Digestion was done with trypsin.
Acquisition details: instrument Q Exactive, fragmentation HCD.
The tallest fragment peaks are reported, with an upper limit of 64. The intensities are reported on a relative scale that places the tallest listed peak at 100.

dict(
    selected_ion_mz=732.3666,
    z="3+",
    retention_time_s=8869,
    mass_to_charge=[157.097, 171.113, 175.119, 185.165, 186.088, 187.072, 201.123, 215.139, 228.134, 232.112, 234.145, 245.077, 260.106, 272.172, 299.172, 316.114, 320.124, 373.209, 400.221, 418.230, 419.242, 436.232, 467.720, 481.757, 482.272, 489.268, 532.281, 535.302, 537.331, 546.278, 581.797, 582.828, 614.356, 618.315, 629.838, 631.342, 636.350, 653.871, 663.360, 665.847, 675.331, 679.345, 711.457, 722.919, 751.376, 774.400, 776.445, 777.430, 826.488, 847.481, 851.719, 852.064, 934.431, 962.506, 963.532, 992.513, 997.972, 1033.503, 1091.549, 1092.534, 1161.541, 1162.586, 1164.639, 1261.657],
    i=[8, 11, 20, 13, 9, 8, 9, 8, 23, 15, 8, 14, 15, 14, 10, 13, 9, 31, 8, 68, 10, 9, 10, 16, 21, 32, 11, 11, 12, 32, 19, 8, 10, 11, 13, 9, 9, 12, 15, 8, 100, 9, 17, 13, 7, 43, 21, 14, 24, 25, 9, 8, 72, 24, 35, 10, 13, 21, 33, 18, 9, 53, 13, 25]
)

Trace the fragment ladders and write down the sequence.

The precursor, m/z 732.3666 with charge state 3+, has neutral mass 2194.078 Da.

The y series goes from the C-terminus, and its starting value is water plus a proton (19.018):
y2 234.145: +215.127 = possibly K + S
y4 418.230: +184.085 = possibly P + S
y5 489.268: +71.038 = A
y6 618.315: +129.047 = E
y7 675.331: +57.016 = G
y8 774.400: +99.069 = V
y9 934.431: +160.031 = C(+57.02)
y10 1033.503: +99.072 = V
From the last y ion to the intact peptide (MH+): 1161.58 = a stretch that the mass alone does not identify

b-ion ladder, read starting at the N-terminus, from a single proton (1.007):
b2 186.088: +185.081 = possibly A + N, or G + Q
b3 299.172: +113.084 = L/I
b4 436.232: +137.060 = H
b5 535.302: +99.070 = V
b6 663.360: +128.058 = Q
b7 776.445: +113.085 = L/I
b8 847.481: +71.036 = A
b9 962.506: +115.025 = D
b10 1091.549: +129.043 = E
b11 1162.586: +71.037 = A
b12 1261.657: +99.071 = V

Together the steps give [gap 185.081]LHVQLADEAVC(+57.02)VGEA[gap 184.085][gap 215.127], with each open stretch written as its mass. L stands for leucine or isoleucine, which have the same mass.

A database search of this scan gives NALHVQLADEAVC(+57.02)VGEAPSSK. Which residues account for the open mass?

NA weighs 185.080, for the gap of 185.081.
PS weighs 184.085, for the gap of 184.085.
SK weighs 215.127, for the gap of 215.127.
Whole peptide: calculated 2194.069 Da, measured 2194.078.

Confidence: almost certain
Annotation:
* 157.097 = VG internal
* 171.113 = AV internal
* 186.088 = b2
* 187.072 = AD internal
* 228.134 = VQ internal
* 232.112 = VC(+57.02)-CO internal
* 234.145 = y2
* 245.077 = DE internal
* 260.106 = VC(+57.02) internal
* 299.172 = b3
* 316.114 = ADE internal
* 400.221 = y4-H2O
* 418.230 = y4
* 436.232 = b4
* 467.720 = y9²⁺
* 481.757 = b9²⁺
* 489.268 = y5
* 535.302 = b5
* 546.278 = b10²⁺
* 581.797 = b11²⁺
* 618.315 = y6
* 663.360 = b6
* 675.331 = y7
* 774.400 = y8
* 776.445 = b7
* 847.481 = b8
* 934.431 = y9
* 962.506 = b9
* 1033.503 = y10
* 1091.549 = b10
* 1162.586 = b11
* 1261.657 = b12